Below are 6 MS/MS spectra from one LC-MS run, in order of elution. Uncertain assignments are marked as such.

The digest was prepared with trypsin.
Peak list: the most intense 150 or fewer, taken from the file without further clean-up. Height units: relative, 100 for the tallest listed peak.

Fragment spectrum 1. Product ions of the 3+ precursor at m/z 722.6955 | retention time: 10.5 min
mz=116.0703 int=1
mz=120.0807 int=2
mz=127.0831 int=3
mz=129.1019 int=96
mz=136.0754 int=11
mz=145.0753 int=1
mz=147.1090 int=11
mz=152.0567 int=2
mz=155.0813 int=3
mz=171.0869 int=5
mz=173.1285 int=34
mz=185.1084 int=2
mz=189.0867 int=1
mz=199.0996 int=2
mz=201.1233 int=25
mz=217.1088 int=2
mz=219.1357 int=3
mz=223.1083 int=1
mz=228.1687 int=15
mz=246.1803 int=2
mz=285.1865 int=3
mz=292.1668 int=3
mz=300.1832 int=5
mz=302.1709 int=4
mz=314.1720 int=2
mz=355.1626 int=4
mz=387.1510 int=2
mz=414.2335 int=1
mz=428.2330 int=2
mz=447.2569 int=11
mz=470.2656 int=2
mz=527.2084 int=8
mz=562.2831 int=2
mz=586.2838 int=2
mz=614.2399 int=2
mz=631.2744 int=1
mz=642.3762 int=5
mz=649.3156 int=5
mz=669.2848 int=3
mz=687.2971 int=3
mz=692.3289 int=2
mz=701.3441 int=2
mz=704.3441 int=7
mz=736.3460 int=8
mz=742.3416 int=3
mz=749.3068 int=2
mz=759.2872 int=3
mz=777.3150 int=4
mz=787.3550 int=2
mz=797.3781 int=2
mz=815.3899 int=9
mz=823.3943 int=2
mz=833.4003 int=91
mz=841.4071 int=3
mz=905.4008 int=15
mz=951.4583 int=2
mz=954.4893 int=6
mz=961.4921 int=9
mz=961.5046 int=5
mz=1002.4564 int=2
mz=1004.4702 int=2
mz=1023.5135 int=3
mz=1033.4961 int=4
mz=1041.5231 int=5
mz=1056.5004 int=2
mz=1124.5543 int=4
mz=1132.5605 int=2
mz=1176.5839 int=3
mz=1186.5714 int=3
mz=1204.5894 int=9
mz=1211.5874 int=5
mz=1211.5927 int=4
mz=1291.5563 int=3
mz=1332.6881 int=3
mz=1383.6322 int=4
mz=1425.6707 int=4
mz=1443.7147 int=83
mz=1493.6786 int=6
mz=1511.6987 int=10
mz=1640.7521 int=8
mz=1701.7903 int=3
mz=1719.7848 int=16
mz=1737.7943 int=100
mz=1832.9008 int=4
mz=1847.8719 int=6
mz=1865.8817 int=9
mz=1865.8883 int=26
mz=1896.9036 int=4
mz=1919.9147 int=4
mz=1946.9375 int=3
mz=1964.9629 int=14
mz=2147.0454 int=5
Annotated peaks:
246.1803 y2+
447.2569 y5+
562.2831 y6+
649.3156 y7+
736.3460 y8+
833.4003 y9+
961.4921 y10+
1124.5543 y11+
1211.5927 y12+
1383.6322 y14+
692.3289 y14++
201.1233 b2+
1719.7848 b16+
129.1019 y1-H2O+
228.1687 y2-H2O+
815.3899 y9-H2O+
1701.7903 b16-H2O+
173.1285 a2+
387.1510 int(PSSD)
136.0754 imm Y
Potential peptides:
  SIVKPEEGDSYKPSSDGGSVK - probable, 90%
Error: +7.3 ppm | Measured neutral mass: 2165.065 Da

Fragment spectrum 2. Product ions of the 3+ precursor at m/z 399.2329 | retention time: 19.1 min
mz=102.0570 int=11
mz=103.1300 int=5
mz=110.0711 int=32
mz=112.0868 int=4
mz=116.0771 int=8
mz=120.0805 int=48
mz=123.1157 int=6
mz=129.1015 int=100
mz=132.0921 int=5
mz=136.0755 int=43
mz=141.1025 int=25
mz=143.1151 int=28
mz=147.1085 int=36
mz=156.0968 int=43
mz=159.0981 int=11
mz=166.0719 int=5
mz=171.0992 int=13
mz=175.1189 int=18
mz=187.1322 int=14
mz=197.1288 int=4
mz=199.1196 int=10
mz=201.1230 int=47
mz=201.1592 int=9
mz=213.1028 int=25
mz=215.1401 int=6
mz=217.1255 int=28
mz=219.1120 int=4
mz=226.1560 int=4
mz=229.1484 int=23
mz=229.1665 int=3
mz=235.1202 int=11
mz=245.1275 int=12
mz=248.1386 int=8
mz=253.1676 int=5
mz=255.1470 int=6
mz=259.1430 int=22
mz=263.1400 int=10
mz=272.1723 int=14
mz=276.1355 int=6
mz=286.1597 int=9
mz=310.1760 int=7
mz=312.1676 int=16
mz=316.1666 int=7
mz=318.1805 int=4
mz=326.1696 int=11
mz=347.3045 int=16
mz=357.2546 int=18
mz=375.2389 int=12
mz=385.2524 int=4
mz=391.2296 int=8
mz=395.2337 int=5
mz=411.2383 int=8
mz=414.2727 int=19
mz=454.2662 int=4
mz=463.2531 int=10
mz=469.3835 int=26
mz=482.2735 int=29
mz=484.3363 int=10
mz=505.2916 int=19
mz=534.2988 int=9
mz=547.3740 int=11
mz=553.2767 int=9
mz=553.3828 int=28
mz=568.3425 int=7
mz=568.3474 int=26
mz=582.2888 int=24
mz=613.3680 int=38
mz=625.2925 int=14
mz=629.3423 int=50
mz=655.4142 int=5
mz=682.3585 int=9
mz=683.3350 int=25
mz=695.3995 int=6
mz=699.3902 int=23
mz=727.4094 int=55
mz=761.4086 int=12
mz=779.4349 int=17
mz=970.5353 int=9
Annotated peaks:
395.2337 y3+
629.3423 y5+
970.5353 y8+
534.2988 y9++
226.1560 b2+
454.2662 b4+
129.1015 y1-H2O+
110.0711 imm H
120.0805 imm F
Potential peptides:
  KPDLLPHFTK - uncertain, 60%
  something unlisted - uncertain, 40%
Measured neutral mass: 1194.677 Da

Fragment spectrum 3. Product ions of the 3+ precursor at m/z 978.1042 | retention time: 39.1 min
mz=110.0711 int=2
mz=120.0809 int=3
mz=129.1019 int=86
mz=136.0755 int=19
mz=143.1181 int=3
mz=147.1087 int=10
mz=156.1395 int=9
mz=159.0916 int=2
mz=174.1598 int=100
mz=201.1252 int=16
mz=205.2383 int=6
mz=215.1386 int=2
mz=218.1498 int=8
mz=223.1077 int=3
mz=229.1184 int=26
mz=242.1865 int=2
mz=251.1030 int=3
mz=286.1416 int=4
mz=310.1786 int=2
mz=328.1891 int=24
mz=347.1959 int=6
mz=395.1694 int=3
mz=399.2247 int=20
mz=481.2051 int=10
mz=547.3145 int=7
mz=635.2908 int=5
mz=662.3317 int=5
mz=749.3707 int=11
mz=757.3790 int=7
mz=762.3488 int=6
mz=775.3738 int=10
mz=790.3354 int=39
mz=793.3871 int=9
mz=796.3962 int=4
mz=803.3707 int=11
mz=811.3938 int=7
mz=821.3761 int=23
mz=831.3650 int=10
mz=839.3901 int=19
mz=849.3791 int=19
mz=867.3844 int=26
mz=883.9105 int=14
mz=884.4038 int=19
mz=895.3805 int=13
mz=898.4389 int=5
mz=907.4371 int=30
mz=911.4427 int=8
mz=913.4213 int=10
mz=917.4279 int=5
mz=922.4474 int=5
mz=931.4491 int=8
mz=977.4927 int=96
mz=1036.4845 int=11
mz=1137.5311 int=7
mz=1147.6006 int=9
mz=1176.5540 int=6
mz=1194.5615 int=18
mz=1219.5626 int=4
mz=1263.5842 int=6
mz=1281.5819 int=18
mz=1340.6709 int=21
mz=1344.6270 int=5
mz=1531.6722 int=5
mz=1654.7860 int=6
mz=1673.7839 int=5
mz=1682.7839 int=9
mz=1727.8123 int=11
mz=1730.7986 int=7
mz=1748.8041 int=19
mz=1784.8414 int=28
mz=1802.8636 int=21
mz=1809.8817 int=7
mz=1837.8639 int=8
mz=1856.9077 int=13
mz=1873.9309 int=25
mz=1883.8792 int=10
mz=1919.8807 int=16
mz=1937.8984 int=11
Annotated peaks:
218.1498 y2+
347.1959 y3+
547.3145 y5+
662.3317 y6+
749.3707 y7+
907.4371 y9+
1036.4845 y10+
1137.5311 y11+
1194.5615 y12+
1281.5819 y13+
1531.6722 y15+
229.1184 b2+
328.1891 b3+
399.2247 b4+
129.1019 y1-H2O+
1176.5540 y12-H2O+
1263.5842 y13-H2O+
310.1786 b3-H2O+
1219.5626 b12-H2O+
201.1252 a2+
286.1416 int(AVD)
136.0755 imm Y
Potential peptides:
  DLVAVDYSTGSEYSYSGTEGTSDSIEAK via the M+1 peak - secure, 99%
Measured neutral mass: 2931.291 Da (M+1 peak)

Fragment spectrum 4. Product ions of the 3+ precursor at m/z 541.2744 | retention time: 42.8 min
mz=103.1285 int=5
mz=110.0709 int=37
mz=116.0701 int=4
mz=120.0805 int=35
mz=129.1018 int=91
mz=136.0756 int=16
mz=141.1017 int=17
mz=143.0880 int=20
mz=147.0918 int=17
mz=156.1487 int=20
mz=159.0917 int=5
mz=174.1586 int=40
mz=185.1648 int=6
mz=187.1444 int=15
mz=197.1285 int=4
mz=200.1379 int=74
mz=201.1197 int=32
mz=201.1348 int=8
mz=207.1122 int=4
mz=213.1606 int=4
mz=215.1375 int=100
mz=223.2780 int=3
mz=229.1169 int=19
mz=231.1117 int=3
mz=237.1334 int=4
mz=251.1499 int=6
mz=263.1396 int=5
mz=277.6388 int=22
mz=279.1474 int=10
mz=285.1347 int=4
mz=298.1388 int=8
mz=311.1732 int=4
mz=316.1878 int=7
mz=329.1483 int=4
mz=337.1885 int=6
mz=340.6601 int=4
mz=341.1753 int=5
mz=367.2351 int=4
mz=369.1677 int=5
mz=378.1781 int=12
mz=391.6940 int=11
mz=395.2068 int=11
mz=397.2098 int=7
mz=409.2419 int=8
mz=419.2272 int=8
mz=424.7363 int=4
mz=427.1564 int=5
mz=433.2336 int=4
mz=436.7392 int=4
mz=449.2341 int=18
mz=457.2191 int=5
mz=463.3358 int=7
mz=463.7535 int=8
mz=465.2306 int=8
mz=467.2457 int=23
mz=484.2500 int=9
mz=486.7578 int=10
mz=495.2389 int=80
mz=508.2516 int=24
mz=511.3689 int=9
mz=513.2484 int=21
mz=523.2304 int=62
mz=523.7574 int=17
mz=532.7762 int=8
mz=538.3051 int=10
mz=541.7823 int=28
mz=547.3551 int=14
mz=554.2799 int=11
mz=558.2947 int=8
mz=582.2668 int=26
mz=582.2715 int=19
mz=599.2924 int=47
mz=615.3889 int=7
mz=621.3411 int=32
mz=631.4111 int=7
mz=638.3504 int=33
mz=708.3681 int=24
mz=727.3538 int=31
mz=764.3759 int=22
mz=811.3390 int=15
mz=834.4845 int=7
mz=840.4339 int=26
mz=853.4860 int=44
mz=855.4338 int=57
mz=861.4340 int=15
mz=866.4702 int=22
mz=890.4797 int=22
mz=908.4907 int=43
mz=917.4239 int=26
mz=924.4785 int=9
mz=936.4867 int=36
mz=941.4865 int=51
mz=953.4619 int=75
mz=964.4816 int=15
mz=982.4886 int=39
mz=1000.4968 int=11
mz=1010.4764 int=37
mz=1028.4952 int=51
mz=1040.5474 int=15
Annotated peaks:
395.2068 y3+
599.2924 y5+
727.3538 y6+
840.4339 y7+
941.4865 y8+
1040.5474 y9+
298.1388 b3+
582.2668 b5+
341.1753 b6++
391.6940 b7++
378.1781 y3-NH3+
764.3759 b7-H2O+
141.1017 a2+
110.0709 imm H
120.0805 imm F
136.0756 imm Y
Potential peptides:
  PAEFHVTLQGFGYR - secure, 99%
Error: -2.2 ppm | Measured neutral mass: 1620.801 Da

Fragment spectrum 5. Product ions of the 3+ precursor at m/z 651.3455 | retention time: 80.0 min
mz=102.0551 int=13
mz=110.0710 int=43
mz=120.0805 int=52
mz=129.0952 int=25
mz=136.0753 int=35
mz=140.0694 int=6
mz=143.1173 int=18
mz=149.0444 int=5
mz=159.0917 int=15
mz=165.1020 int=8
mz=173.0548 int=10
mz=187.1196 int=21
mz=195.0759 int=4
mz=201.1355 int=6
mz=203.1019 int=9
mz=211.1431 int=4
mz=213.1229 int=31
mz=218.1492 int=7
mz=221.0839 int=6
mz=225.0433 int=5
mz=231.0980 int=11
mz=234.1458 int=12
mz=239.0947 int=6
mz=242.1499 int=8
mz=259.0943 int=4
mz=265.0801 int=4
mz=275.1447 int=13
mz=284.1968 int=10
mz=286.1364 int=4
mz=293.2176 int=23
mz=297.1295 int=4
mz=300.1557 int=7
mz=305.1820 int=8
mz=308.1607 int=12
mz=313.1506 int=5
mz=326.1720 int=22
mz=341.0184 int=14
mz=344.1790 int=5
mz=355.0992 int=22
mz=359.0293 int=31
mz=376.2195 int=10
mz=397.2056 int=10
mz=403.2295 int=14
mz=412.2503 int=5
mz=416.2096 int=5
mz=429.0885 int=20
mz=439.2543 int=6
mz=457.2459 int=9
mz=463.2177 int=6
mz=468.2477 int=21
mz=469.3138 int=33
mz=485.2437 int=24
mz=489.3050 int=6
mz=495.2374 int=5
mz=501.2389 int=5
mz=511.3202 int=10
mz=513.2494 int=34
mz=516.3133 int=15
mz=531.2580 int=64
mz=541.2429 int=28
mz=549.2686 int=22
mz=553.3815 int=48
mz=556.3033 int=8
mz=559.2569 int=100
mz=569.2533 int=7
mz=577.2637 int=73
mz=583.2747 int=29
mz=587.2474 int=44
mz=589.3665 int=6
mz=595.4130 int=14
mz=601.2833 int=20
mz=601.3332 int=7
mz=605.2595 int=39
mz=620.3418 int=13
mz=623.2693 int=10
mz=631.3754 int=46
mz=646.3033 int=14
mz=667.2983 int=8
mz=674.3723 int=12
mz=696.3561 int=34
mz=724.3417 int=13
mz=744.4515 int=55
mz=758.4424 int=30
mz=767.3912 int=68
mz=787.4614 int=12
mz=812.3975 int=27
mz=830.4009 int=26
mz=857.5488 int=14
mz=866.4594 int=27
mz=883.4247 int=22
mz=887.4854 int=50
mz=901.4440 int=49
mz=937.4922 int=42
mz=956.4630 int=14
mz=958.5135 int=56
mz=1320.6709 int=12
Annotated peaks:
234.1458 y2+
305.1820 y3+
468.2477 y4+
583.2747 y5+
696.3561 y6+
767.3912 y7+
866.4594 y8+
937.4922 y9+
601.3332 b5+
830.4009 b7+
901.4440 b8+
485.2437 b4-NH3+
812.3975 b7-H2O+
883.4247 b8-H2O+
242.1499 int(AVA)
284.1968 int(IAV)
300.1557 int(DAI)
463.2177 int(AIDY)
136.0753 imm Y
Potential peptides:
  QPYLVNDAIAVAIDYASK via the M+1 peak - secure, 99%
Measured neutral mass: 1951.015 Da (M+1 peak)

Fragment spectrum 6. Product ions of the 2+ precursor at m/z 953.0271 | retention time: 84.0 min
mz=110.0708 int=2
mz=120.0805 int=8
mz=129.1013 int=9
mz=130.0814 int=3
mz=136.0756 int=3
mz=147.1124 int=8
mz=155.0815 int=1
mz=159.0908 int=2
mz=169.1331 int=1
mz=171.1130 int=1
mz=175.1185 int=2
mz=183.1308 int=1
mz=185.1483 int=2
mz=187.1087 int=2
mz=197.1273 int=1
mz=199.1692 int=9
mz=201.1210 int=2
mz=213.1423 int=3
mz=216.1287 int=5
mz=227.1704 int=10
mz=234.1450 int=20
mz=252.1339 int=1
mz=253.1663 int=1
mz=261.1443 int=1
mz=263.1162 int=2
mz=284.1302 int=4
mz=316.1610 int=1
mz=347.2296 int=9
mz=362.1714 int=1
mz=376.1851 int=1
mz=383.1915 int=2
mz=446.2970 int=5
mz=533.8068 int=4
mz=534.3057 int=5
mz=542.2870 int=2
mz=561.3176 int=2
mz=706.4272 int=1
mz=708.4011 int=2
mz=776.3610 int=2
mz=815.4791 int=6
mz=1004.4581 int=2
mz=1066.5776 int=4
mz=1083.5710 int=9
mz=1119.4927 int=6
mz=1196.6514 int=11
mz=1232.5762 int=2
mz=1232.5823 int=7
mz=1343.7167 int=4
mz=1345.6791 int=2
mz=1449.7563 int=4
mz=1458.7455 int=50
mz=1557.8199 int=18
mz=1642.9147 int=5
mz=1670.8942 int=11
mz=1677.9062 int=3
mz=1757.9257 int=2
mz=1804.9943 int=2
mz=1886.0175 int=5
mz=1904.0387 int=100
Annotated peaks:
147.1124 y1+
234.1450 y2+
347.2296 y3+
446.2970 y4+
561.3176 y5+
1449.7563 y12+
1083.5710 b9+
542.2870 b9++
1196.6514 b10+
1343.7167 b11+
1458.7455 b12+
1557.8199 b13+
1670.8942 b14+
1757.9257 b15+
129.1013 y1-H2O+
1904.0387 precursor+
201.1210 int(IS)
362.1714 int(FDV)
376.1851 int(IFD)
120.0805 imm F
Potential peptides:
  ILIDEVRDEIFDVISK via the M+1 peak - secure, 99%
Measured neutral mass: 1904.040 Da (M+1 peak)